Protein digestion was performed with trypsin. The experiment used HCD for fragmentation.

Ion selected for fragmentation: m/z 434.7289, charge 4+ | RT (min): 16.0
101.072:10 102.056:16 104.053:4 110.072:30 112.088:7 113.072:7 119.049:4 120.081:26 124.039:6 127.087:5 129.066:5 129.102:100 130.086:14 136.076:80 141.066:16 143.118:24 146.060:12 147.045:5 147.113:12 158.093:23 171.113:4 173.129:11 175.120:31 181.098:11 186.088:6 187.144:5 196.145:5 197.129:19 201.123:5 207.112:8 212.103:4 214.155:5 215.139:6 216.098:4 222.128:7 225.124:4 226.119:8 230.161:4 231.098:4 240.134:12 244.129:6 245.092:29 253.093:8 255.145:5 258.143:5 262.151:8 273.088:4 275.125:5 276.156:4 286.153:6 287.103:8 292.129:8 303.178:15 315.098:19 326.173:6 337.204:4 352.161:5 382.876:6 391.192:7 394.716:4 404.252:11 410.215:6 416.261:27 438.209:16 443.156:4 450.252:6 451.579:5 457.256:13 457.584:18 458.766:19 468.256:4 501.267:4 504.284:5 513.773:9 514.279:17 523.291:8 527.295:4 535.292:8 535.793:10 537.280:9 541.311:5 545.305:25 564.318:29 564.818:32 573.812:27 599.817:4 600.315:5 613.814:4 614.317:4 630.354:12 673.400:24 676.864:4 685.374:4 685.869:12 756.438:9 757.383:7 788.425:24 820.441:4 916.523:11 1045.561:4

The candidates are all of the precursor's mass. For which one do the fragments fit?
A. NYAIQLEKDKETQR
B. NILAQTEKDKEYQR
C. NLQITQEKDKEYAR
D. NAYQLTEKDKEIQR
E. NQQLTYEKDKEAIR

Best fit: D

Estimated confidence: firm
Assignments:
101.072: imm Q
102.056: imm E
112.088: imm R-NH3
136.076: imm Y
158.093: a2
175.120: y1
186.088: b2
286.153: y2-NH3
303.178: y2
337.204: y5++
382.876: y9+++
394.716: y6++
416.261: y3
450.252: y7-NH3++
458.766: y7++
501.267: internal EKDK
514.279: y8-H2O++
523.291: y8++
527.295: y4-H2O
545.305: y4
573.812: y9++
630.354: y10++
673.400: y5
685.374: y11-H2O++
685.869: y11-NH3++
788.425: y6
916.523: y7
1045.561: y8